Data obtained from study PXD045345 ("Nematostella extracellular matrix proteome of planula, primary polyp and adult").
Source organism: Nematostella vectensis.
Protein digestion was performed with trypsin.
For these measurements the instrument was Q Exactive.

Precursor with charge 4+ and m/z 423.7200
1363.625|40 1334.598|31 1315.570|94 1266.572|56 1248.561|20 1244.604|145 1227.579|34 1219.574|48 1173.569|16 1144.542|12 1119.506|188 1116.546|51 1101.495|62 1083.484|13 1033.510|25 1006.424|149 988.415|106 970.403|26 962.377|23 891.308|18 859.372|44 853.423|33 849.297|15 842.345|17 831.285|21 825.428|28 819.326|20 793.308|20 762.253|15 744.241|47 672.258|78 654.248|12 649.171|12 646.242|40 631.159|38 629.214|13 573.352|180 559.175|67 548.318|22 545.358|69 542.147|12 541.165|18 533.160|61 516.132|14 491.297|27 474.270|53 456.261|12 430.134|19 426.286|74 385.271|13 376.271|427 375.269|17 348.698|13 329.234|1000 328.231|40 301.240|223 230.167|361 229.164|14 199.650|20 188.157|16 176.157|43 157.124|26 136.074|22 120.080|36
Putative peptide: (tmt)-VPFIEYQGDK(tmt) and a calcium ion in place of two protons (+37.947 Da), position not fixed by the fragments (probable, 90%)
From protein: Failed axon connections homolog (NEMVEDRAFT_v1g98829, A7RZI7)
Location: 48-57
Fragment assignments:
1363.625|40(y9) 1334.598|31(n/a) 1315.570|94(n/a) 1266.572|56(y8) 1248.561|20(y8-H2O) 1244.604|145(n/a) 1227.579|34(n/a) 1219.574|48(n/a) 1173.569|16(n/a) 1144.542|12(b7) 1119.506|188(y7) 1116.546|51(a7) 1101.495|62(y7-H2O) 1083.484|13(n/a) 1033.510|25(n/a) 1006.424|149(y6) 988.415|106(y6-H2O) 970.403|26(n/a) 962.377|23(n/a) 891.308|18(n/a) 859.372|44(n/a) 853.423|33(b5) 849.297|15(n/a) 842.345|17(n/a) 831.285|21(n/a) 825.428|28(a5) 819.326|20(n/a) 793.308|20(n/a) 762.253|15(n/a) 744.241|47(n/a) 672.258|78(n/a) 654.248|12(n/a) 649.171|12(n/a) 646.242|40(n/a) 631.159|38(n/a) 629.214|13(n/a) 573.352|180(b3) 559.175|67(n/a) 548.318|22(y3) 545.358|69(a3) 542.147|12(n/a) 541.165|18(n/a) 533.160|61(n/a) 516.132|14(internal E(ca)YQG) 491.297|27(y2) 474.270|53(y2-NH3) 456.261|12(n/a) 430.134|19(n/a) 426.286|74(b2) 385.271|13(n/a) 376.271|427(y1) 375.269|17(n/a) 348.698|13(n/a) 329.234|1000(b1) 328.231|40(n/a) 301.240|223(a1) 230.167|361(tag ion) 229.164|14(n/a) 199.650|20(n/a) 188.157|16(n/a) 176.157|43(n/a) 157.124|26(n/a) 136.074|22(Y immonium) 120.080|36(F immonium)